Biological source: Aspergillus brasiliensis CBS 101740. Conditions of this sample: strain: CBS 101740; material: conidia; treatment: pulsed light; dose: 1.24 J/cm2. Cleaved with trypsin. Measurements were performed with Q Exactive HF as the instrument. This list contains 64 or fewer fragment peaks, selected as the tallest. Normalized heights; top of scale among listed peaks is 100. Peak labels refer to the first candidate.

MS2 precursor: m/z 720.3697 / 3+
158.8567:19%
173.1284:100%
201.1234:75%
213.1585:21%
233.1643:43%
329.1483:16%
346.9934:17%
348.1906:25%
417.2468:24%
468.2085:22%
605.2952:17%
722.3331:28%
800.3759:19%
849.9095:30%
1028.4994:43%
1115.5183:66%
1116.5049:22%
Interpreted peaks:
a2	173.13
b2	201.12
int. IV	213.16
b3	348.19
y3	417.25
y12++	722.33
y14++	800.38
y15++	849.91
y8	1028.50
y9	1115.52
Match: TVFIVGVDNVSSQQMHEIR
Posterior probability: 90%
Modified residues: none; Formula: C93H151N27O30S; Theoretical neutral mass: 2158.0841 Da; Precursor mass error: +1.5 ppm; Intensity explained: 73%; Bond coverage: 8 of 18; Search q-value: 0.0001; Source protein: 60S acidic ribosomal protein P0 (ASPBRDRAFT_120598, A0A1L9UU18); Location: 24-42; Taxon: Aspergillus brasiliensis; Measured neutral mass: 2158.087 Da; Order not fixed by the main ion series: T1-V2, G6-V7, D8-V10, S12-H16, E17-R19